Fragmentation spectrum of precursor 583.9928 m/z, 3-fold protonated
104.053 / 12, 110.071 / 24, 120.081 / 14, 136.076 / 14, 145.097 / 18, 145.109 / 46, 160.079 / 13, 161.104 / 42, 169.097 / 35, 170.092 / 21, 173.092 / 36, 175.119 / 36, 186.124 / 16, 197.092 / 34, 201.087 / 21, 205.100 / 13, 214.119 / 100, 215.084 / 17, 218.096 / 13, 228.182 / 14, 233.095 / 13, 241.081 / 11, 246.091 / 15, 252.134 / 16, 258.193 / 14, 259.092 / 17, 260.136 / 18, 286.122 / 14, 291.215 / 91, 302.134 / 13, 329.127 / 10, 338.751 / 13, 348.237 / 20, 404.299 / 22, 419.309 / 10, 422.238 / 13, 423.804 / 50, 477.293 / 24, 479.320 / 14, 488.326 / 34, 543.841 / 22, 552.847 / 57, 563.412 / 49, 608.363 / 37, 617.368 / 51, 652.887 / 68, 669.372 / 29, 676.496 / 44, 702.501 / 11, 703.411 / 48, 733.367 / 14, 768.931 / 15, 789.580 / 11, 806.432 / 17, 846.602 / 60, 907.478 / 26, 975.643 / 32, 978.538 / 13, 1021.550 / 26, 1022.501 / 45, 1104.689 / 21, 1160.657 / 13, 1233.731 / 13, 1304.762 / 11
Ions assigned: 104.053 imm. M, 110.071 imm. H, 145.109 whole tag, 291.215 y1+, 338.751 y3++, 563.412 y2+, 676.496 y3+, 789.580 y4+
Plausible peptides:
1. [iTRAQ4plex]-AETHC[Carbamidomethyl]SMLLK[iTRAQ4plex]K[iTRAQ4plex] (secure)
Mods: an iTRAQ 4-plex tag on the N-terminus, carbamidomethylation on C5, an iTRAQ 4-plex tag on K10 and an iTRAQ 4-plex tag on K11 | Chemical formula: C67[13C]9H132N19[15N]3O20S2 | Calculated monoisotopic mass: 1748.9643 Da | Bonds covered: 4 of 10 | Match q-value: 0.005 | Precursor neutral mass: 1748.957 Da

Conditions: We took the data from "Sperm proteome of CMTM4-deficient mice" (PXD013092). The sample analysed here came from Mus musculus. Experimental condition: material: sperm; itraq mix: Cmtm4 knockout and wild type. Digestion: trypsin. Note that the instrument was Q Exactive.